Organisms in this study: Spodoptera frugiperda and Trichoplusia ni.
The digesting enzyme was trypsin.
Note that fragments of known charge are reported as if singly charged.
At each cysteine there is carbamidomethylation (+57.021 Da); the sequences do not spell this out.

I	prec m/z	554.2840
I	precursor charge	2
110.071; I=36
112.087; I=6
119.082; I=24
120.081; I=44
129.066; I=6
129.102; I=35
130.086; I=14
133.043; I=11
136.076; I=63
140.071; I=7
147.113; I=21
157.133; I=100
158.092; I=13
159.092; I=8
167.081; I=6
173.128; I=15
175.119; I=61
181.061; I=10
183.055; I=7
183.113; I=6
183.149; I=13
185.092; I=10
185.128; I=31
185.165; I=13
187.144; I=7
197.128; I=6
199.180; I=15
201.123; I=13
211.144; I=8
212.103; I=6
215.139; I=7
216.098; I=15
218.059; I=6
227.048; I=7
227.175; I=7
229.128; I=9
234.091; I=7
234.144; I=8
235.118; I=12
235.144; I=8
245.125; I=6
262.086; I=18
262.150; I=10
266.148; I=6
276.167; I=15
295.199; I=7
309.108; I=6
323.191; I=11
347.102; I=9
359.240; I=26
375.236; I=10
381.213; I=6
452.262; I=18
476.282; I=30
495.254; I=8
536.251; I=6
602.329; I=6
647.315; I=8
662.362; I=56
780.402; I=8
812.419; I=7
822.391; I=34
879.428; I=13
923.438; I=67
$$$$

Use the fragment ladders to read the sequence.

Precursor m/z 554.2840 at 2+ works out to 1106.553 Da neutral mass.

Reading from the C-terminal end, the y series starts at water plus a proton (19.018):
y1 175.119: +156.101 = R
y2 262.150: +87.031 = S
y3 375.236: +113.086 = L/I
y4 476.282: +101.046 = T
y5 662.362: +186.080 = W
y6 822.391: +160.029 = C(+57.02)
y7 923.438: +101.047 = T
Remaining mass between the last y ion and MH+: 184.12 = a gap that could be A + L/I

These steps get as far as {184.12}TCWTLSR, leaving the gaps open. L is written for L/I.

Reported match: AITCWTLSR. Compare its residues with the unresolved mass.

- AI: calculated 184.121, observed 184.12
Its calculated mass is 1106.554 Da, and the precursor gives 1106.553.

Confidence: 99%
Labelled peaks: imm(R-NH3) (112.087), imm(C(cam)) (133.043), a2 (157.133), y1-NH3 (158.092), imm(W) (159.092), y1 (175.119), b2 (185.128), y2-NH3 (245.125), y2 (262.150), y3 (375.236), y4 (476.282), y5 (662.362), y6 (822.391), y7 (923.438)